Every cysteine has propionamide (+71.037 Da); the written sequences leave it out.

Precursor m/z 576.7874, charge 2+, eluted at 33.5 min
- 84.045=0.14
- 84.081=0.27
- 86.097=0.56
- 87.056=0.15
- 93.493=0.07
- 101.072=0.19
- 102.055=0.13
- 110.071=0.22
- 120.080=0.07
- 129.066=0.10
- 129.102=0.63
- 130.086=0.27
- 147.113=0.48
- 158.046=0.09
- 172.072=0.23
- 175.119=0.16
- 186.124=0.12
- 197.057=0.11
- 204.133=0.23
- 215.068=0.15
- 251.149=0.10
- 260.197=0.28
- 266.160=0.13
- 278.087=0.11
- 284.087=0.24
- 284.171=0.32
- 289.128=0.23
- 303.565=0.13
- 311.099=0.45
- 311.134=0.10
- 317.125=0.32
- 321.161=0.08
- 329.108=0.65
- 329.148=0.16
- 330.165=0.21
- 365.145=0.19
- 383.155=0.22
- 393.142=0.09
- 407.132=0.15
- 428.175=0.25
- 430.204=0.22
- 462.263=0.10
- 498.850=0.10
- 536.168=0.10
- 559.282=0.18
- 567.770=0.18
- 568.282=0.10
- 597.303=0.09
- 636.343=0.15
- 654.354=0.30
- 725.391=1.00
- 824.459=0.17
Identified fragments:
- y1, 147.113
- y2, 284.171
- y5, 654.354
- y6, 725.391
- y7, 824.459
- b1, 158.046
- b2, 215.068
- b3, 329.108
- b4, 428.175
- y1-H2O, 129.102
- y1-NH3, 130.086
- y2-H2O, 266.160
- y5-H2O, 636.343
- b2-H2O, 197.057
- b3-H2O, 311.099
- int. GN, 172.072
- int. LH, 251.149
- imm. E-H2O, 84.045
- imm. K-NH3, 84.081
- imm. L/I, 86.097
- imm. N, 87.056
- imm. Q, 101.072
- imm. E, 102.055
- imm. H, 110.071
Proposed sequence: [+27.9949]-EGNVAEQLHK - probable
Modifications: formylation on the N-terminus; Elemental formula: C48H77N15O18; Precursor mass error: +2.7 ppm; Matched intensity: 62%; Bond coverage: 7 of 9; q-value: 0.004; Residues the ladder does not order: E6-L8

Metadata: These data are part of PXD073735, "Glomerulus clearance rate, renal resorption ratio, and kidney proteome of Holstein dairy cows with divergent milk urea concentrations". The sample material stems from Bos taurus. Conditions of this sample: strain: German Holstein; material: kidney cortex and medulla; medium: total mixed ration, 15% crude protein. The peptides come from proteins digested with trypsin. Analysis was carried out on Q Exactive HF.